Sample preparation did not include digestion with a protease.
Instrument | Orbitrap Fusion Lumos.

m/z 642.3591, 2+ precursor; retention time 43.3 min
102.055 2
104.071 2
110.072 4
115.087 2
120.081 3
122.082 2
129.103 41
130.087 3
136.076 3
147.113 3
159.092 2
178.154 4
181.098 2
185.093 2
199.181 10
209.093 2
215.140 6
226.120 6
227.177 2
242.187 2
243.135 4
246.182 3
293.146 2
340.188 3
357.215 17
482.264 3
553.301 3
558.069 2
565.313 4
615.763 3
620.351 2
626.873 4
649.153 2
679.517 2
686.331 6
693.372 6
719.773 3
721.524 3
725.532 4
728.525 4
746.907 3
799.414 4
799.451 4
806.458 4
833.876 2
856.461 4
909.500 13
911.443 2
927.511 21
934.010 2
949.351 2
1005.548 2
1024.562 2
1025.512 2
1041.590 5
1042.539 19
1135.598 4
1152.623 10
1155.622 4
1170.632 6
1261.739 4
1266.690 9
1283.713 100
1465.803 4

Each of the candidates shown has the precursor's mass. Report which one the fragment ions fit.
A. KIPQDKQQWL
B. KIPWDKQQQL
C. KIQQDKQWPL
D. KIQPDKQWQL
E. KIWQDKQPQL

Candidate E.

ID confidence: 99%
Labelled peaks: 159.092 = W immonium | 242.187 = b2 | 243.135 = y2-NH3 | 340.188 = y3-NH3 | 357.215 = y3 | 799.451 = b6 | 856.461 = y7 | 909.500 = b7-H2O | 927.511 = b7 | 1024.562 = b8 | 1025.512 = y8-NH3 | 1042.539 = y8 | 1135.598 = b9-NH3 | 1152.623 = b9 | 1155.622 = y9 | 1283.713 = precursor